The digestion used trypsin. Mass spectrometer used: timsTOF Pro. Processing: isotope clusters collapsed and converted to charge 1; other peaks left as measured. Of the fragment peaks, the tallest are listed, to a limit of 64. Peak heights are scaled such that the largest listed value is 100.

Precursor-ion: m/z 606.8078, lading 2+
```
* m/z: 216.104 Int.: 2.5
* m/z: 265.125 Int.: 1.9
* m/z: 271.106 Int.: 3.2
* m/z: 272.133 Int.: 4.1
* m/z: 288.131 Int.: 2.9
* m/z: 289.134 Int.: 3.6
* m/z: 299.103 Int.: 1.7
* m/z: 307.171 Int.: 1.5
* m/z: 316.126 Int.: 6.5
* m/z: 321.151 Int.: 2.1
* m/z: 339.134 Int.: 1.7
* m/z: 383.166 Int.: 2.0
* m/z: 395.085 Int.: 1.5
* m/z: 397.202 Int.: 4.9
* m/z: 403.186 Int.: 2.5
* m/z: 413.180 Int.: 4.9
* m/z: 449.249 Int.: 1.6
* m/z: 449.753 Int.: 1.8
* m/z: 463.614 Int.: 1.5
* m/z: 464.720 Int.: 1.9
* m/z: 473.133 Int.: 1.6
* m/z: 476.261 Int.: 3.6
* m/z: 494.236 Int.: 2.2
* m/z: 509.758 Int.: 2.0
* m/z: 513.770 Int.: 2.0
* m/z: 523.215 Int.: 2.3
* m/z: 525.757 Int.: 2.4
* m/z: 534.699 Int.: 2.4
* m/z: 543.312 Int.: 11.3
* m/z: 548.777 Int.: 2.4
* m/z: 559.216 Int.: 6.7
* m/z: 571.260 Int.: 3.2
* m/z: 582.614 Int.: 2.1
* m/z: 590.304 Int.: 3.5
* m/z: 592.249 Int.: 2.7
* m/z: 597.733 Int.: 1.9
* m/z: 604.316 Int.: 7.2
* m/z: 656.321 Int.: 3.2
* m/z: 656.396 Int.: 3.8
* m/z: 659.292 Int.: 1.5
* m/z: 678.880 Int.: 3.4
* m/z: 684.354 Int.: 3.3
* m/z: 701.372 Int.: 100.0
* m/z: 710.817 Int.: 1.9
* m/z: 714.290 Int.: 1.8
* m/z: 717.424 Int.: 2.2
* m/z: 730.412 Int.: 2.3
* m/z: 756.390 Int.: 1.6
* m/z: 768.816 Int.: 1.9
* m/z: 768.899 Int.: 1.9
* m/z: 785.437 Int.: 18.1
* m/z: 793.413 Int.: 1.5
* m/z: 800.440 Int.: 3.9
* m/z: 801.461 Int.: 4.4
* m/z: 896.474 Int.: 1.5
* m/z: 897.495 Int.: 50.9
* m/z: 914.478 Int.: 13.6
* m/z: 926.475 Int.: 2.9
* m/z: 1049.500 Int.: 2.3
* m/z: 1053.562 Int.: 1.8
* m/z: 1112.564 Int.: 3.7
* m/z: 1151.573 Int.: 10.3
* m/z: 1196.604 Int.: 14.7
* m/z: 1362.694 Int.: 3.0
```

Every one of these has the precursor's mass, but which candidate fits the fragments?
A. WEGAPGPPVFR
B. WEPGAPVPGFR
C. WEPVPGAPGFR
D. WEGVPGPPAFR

Answer: C

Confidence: almost certain, 99%
Peak labels: a2+ (288.131) | b2+ (316.126) | b3+ (413.180) | y9++ (449.249) | y9++ iso1 (449.753) | y4+ (476.261) | b4-H2O+ (494.236) | y10++ (513.770) | y6+ (604.316) | y7-NH3+ (684.354) | y7+ (701.372) | y8+ (800.440) | y9+ (897.495)